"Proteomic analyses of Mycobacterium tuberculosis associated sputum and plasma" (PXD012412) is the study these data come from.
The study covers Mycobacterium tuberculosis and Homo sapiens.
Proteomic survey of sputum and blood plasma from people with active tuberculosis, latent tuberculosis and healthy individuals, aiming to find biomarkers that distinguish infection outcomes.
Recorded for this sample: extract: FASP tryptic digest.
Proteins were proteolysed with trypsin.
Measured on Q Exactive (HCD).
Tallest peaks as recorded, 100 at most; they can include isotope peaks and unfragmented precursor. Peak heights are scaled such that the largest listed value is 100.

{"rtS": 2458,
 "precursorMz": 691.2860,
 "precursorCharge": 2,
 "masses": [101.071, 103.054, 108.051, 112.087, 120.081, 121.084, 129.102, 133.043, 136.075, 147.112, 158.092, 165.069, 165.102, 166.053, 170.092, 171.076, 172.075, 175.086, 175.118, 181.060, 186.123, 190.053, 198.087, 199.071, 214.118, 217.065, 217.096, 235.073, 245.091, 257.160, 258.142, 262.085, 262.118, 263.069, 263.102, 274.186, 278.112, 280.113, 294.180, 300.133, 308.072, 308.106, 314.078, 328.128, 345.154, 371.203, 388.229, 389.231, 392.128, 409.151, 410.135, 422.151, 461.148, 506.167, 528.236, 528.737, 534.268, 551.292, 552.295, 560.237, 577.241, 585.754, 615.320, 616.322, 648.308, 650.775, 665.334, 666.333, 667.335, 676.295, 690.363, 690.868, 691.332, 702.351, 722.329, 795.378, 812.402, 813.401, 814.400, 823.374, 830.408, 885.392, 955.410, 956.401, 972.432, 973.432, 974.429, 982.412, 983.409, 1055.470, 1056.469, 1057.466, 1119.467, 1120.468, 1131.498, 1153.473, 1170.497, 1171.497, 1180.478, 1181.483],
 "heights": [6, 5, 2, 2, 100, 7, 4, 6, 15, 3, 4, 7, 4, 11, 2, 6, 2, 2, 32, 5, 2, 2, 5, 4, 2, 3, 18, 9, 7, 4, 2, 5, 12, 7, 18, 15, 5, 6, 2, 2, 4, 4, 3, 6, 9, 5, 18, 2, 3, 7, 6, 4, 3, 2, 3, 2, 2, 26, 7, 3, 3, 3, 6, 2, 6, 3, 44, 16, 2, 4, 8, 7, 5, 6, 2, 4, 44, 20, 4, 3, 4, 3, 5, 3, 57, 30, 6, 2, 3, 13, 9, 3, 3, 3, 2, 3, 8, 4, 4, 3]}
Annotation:
175.118: y1 +R
274.186: y2 +V
388.229: y3 +N
551.292: y4 +Y
665.334: y5 +N
812.402: y6 +F
972.432: y7 +C(+57.02)
1119.467: y8 +M(+15.99)
560.237: y8^2
263.102: b2 +FN(+0.98)
410.135: b3 +M(+15.99)
158.092: y1-NH3
257.160: y2-NH3
371.203: y3-NH3
534.268: y4-NH3
648.308: y5-NH3
795.378: y6-NH3
955.410: y7-NH3
1055.470: y8-CH4SO
528.236: y8-CH4SO^2
1170.497: y9-CH4SO
245.091: b2-H2O
392.128: b3-H2O
506.167: b4-CH4SO
186.123: internal NV-CO
214.118: internal NV
235.073: internal N(+0.98)M(+15.99)-CO
262.118: internal FN
263.069: internal N(+0.98)M(+15.99)
278.112: internal NY
280.113: internal C(+57.02)F-CO
308.072: internal M(+15.99)C(+57.02)
308.106: internal C(+57.02)F
112.087: imm. R-NH3
120.081: imm. F
133.043: imm. C(cam)
136.075: imm. Y
121.084: imm. F iso1
389.231: y3 iso1
528.737: y8-CH4SO^2 iso1
552.295: y4 iso1
666.333: y5 iso1
667.335: y5 iso2
813.401: y6 iso1
814.400: y6 iso2
973.432: y7 iso1
974.429: y7 iso2
1056.469: y8-CH4SO iso1
1057.466: y8-CH4SO iso2
1120.468: y8 iso1
1171.497: y9-CH4SO iso1
Best candidate: FN(+0.98)M(+15.99)C(+57.02)FNYNVR
Est. probability: 98%
PTMs: deamidation on N2, oxidation on M3 and carbamidomethylation on C4
Formula: C60H84N16O18S2
Precursor mass error: -1.2 ppm
Share of listed intensity explained: 74%
Bond coverage: 8 of 9
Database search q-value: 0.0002
Protein: Mucin-5B (MUC5B, Q9HC84)
Location: 1866-1875
Precursor neutral mass: 1380.557 Da
Residues the ladder does not order: F1-N2